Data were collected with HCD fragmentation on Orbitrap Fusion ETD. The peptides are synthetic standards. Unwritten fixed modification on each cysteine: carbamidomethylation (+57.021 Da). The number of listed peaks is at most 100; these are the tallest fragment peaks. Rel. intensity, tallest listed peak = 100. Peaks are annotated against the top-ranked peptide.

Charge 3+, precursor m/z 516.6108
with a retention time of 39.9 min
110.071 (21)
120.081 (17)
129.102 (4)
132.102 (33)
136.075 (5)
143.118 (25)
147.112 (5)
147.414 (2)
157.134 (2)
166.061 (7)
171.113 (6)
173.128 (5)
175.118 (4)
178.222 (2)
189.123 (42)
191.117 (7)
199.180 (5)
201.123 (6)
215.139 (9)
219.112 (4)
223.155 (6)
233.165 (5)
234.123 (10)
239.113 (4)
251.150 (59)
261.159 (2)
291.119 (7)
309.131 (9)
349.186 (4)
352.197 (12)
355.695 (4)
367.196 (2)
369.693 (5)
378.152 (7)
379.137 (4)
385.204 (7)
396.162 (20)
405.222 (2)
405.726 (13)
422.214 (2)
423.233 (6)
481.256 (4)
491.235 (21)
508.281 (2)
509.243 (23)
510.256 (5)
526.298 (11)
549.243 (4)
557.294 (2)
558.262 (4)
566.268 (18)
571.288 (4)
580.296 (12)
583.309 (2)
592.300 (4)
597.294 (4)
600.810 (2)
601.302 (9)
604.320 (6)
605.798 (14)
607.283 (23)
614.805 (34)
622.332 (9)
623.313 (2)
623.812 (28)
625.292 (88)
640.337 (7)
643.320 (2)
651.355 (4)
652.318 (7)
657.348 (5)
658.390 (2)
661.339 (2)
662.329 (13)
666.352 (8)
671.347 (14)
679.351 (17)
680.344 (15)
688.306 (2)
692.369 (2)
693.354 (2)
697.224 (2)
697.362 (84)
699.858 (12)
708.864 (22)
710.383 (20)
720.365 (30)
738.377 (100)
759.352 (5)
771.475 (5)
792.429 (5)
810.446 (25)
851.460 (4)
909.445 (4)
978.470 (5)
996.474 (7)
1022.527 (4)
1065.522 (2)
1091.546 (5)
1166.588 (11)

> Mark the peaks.
110.071 (Imm-H) | 132.102 (y1) | 171.113 (y2-18) | 173.128 (int(SL-28)) | 189.123 (y2) | 201.123 (int(SL)) | 223.155 (a2) | 239.113 (int(HT)) | 251.150 (b2) | 309.131 (int(GNH)) | 349.186 (y7^2+) | 352.197 (b3) | 369.693 (b7^2+) | 396.162 (int(GNHS)) | 405.222 (b4-18) | 405.726 (y8^2+) | 422.214 (int(LGNH)) | 423.233 (b4) | 526.298 (y5) | 571.288 (b11-18^2+) | 580.296 (b11^2+) | 597.294 (a6) | 607.283 (b6-18) | 614.805 (b12-18^2+) | 622.332 (y6-18) | 623.313 (y6-17) | 623.812 (b12^2+) | 625.292 (b6) | 640.337 (y6) | 671.347 (b13-18^2+) | 679.351 (y7-18) | 680.344 (y7-18 iso1) | 697.362 (y7) | 699.858 (b14-18^2+) | 708.864 (b14^2+) | 710.383 (a7) | 720.365 (b7-18) | 738.377 (b7) | 792.429 (y8-18) | 810.446 (y8) | 851.460 (b8) | 1022.527 (b10)

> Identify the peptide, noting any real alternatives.
LHTASDLLGNHSLGL
Confidence: almost certain, 99%
Alternative assignments: none found

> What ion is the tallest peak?
Peak at m/z 738.377, assigned b7: the first 7 residues (LHTASDL), charge 1+.

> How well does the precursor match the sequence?
The error is +0.1 ppm, given a calculated m/z of 516.6107.

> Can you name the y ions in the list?
y1, y2, y5, y6, y7 and y8.

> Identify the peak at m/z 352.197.
At m/z 352.197 the ion is b3, which denotes the first 3 residues (LHT), charge 1+.